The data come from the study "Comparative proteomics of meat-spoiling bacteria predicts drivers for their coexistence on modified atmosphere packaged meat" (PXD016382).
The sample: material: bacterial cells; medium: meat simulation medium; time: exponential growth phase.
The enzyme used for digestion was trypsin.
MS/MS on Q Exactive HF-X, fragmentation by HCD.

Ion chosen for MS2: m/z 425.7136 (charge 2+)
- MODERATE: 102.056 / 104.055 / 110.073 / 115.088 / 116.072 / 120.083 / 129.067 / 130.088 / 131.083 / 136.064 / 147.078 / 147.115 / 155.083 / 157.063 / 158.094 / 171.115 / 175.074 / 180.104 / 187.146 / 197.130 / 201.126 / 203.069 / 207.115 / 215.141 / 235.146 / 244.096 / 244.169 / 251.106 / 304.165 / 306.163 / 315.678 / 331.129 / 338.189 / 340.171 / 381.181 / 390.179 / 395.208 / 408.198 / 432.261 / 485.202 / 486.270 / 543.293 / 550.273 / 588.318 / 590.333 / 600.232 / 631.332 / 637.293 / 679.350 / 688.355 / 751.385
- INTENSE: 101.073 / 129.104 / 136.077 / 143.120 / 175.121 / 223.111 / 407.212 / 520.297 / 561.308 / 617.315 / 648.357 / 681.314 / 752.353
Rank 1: SDQITMR
Confidence in the match: near certain
Modified residues: none; Elemental formula: C33H59N11O13S; Calculated monoisotopic mass: 849.4015 Da; Share of listed intensity explained: 33%; Bonds covered: 5 of 6; Precursor neutral mass: 849.413 Da
Assignments:
101.073,imm(Q)
104.055,imm(M)
158.094,y1-NH3
175.074,a2
175.121,y1
203.069,b2
306.163,y2
315.678,y5-H2O 2+
331.129,b3
407.212,y3
520.297,y4
631.332,y5-NH3
648.357,y5